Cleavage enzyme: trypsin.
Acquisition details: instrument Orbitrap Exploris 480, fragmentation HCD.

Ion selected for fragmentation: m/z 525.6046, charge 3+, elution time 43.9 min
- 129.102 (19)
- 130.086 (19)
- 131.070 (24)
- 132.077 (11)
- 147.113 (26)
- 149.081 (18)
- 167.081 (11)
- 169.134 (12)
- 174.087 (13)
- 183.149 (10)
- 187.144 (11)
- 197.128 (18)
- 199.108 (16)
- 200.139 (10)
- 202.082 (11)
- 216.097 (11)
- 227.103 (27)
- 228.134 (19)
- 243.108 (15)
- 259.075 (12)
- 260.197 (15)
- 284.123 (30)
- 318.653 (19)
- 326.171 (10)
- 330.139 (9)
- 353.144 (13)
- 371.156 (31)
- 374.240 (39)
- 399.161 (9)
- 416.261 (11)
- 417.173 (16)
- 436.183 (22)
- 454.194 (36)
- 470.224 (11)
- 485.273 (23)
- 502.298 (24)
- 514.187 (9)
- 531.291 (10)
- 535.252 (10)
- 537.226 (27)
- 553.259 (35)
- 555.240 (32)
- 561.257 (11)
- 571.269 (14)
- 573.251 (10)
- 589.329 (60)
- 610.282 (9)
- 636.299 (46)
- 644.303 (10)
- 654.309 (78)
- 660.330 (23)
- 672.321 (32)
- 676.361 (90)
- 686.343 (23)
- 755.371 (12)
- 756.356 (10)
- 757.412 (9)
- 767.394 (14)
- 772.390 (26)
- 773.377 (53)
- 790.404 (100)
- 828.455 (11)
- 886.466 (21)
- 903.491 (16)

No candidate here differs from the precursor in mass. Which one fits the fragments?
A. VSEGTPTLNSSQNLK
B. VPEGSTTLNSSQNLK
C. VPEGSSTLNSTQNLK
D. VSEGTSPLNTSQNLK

B, i.e. VPEGSTTLNSSQNLK.

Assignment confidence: 0.98
Matched peaks: 147.113 = y(1) | 260.197 = y(2) | 374.240 = y(3) | 502.298 = y(4) | 589.329 = y(5) | 676.361 = y(6) | 790.404 = y(7) | 903.491 = y(8) | 197.128 = b(2) | 326.171 = b(3) | 470.224 = b(5) | 571.269 = b(6) | 672.321 = b(7) | 129.102 = y(1)-H2O | 130.086 = y(1)-NH3 | 485.273 = y(4)-NH3 | 772.390 = y(7)-H2O | 773.377 = y(7)-NH3 | 886.466 = y(8)-NH3 | 553.259 = b(6)-H2O | 654.309 = b(7)-H2O | 767.394 = b(8)-H2O | 169.134 = a(2) | 174.087 = internal-NS-CO | 199.108 = internal-PE-CO | 200.139 = internal-LN-CO | 202.082 = internal-NS | 216.097 = internal-SQ | 227.103 = internal-PE | 228.134 = internal-LN | 243.108 = internal-QN | 284.123 = internal-PEG | 330.139 = internal-SQN | 371.156 = internal-PEGS | 417.173 = internal-NSSQ | 573.251 = internal-PEGSTT